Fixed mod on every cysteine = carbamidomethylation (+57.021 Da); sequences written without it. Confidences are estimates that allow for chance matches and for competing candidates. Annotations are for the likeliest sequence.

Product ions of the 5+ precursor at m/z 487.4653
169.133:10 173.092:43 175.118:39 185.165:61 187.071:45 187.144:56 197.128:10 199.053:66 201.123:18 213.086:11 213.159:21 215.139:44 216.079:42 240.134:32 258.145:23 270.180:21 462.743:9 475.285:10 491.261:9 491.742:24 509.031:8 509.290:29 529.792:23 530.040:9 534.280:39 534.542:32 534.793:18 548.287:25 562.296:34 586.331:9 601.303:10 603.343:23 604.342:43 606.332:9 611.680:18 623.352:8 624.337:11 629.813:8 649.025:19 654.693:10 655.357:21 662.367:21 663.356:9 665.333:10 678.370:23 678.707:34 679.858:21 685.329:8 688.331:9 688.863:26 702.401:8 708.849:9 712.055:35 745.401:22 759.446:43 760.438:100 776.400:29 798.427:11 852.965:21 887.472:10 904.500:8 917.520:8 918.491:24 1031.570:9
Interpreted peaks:
- 662.367: y5
- 776.400: y6
- 904.500: y7
- 509.290: y8^2
- 624.337: y10^2
- 688.863: y11^2
- 745.401: y12^2
- 852.965: y14^2
- 611.680: y15^3
- 654.693: y16^3
- 678.370: y17^3
- 712.055: y18^3
- 187.071: b2
- 258.145: y2-NH3
- 887.472: y7-NH3
- 679.858: y11-H2O^2
- 678.707: y17^3 iso1
Peptide: DALTAEKSKIETEIKNKMQQK (confident, 99%)
Modified residues: none | Elemental formula: C103H181N29O36S | Calculated mass: 2432.2945 Da | Error: -1.8 ppm | Cleavages seen: 13 of 20 | From protein: Calcyclin-binding protein (CACYBP, Q9HB71) | Location: 27-47 | Taxon: Homo sapiens | Precursor neutral mass: 2432.290 Da

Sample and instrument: The analysed material came from Homo sapiens. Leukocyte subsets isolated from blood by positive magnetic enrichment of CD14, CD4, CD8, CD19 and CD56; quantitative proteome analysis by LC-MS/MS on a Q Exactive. Recorded for this sample: clinical group: rheumatoid arthritis; material: CD14+ monocytes; method: LC-MS/MS Q Exactive. The enzyme used for digestion was trypsin. For these spectra the fragmentation method was HCD.